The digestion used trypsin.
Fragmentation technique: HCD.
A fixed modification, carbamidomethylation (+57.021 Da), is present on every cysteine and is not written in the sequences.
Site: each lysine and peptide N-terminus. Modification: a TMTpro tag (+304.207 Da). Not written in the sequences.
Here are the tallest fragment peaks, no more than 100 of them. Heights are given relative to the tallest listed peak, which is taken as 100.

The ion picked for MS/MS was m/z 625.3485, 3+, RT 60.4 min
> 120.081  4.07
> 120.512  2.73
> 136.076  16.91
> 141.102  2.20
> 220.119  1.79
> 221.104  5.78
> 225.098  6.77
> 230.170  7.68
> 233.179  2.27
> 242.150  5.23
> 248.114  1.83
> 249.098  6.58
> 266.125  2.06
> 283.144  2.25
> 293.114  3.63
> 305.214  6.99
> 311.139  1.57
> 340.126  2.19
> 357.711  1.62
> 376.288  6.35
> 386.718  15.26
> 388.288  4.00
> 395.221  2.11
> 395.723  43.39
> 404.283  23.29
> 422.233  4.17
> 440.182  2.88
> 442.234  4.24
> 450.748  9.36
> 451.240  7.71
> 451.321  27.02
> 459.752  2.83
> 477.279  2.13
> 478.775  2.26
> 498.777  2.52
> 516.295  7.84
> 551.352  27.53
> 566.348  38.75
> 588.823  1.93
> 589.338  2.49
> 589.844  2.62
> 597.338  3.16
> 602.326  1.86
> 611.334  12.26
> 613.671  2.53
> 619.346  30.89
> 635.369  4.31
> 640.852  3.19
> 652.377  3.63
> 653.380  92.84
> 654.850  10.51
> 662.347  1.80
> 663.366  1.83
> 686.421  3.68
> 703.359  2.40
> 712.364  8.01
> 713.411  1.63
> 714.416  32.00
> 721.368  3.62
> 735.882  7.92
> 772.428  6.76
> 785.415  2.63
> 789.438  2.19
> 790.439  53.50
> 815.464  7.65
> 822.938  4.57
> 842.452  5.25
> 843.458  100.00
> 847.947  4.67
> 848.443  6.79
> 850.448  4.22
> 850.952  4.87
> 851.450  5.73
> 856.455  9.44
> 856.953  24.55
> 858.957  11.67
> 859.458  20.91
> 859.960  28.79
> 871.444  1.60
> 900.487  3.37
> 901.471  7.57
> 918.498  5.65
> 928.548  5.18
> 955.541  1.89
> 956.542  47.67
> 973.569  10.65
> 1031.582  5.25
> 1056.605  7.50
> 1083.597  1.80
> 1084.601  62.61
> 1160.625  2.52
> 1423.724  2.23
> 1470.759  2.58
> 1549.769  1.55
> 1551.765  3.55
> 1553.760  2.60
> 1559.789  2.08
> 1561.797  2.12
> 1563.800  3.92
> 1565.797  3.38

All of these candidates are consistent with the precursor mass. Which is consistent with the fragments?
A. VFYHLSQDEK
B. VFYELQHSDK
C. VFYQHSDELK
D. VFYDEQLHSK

Answer: B

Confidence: 0.99
Peaks accounted for: 451.321 is y1, 566.348 is y2, 653.380 is y3, 790.439 is y4, 395.723 is y4++, 918.498 is y5, 459.752 is y5++, 1031.582 is y6, 516.295 is y6++, 1160.625 is y7, 662.347 is y8++, 1470.759 is y9, 735.882 is y9++, 404.283 is b1, 551.352 is b2, 714.416 is b3, 843.458 is b4, 956.542 is b5, 1084.601 is b6, 611.334 is b7++, 654.850 is b8++, 1423.724 is b9, 712.364 is b9++, 635.369 is y3-H2O, 772.428 is y4-H2O, 386.718 is y4-H2O++, 900.487 is y5-H2O, 901.471 is y5-NH3, 450.748 is y5-H2O++, 451.240 is y5-NH3++, 602.326 is b7-H2O++, 703.359 is b9-H2O++, 376.288 is a1, 686.421 is a3, 815.464 is a4, 928.548 is a5, 1056.605 is a6, 619.346 is p-H2O+++, 225.098 is int HS, 242.150 is int LQ, 266.125 is int QH, 283.144 is int FY-CO, 293.114 is int YE, 311.139 is int FY, 340.126 is int HSD, 440.182 is int FYE, 120.081 is immonium F, 136.076 is immonium Y, 305.214 is tag ion